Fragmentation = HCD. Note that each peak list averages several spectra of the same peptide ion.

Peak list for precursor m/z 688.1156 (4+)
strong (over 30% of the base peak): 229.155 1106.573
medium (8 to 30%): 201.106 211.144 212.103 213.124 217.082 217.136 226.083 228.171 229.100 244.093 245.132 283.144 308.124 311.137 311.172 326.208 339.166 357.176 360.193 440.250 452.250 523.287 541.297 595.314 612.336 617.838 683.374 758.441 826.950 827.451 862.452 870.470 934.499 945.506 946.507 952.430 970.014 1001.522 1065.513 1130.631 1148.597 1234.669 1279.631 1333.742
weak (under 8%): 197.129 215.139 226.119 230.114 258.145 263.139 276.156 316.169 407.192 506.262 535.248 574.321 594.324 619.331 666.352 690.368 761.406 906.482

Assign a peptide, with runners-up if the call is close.
ENIIAAAQAGASGYVVKPFTAATLEEK (prob. 99%)

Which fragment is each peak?
y2 +EK 276.156; y5 +TLE 619.331; y6 +A 690.368; y7 +A 761.406; y8 +T 862.452; y10 +PF 1106.573; y11 +K 1234.669; y11 2+ 617.838; y12 +V 1333.742; y15 2+ +GYV 826.950; y16 2+ +S 870.470; y18 2+ +GA 934.499; y19 2+ +A 970.014; b2 +EN 244.093; b3 +I 357.176; b5 +IA 541.297; b6 +A 612.336; b7 +A 683.374; y2-H2O 258.145; b2-H2O 226.083; b3-H2O 339.166; b4-H2O 452.250; b5-H2O 523.287; b6-H2O 594.324; b6-NH3 595.314; b7-NH3 666.352; int TL-H2O 197.129; int TL 215.139; int PF-CO 217.136; int VK 228.171; int PF 245.132; int YV 263.139; int SGY 308.124; int SGYV 407.192; y15 2+ iso1 827.451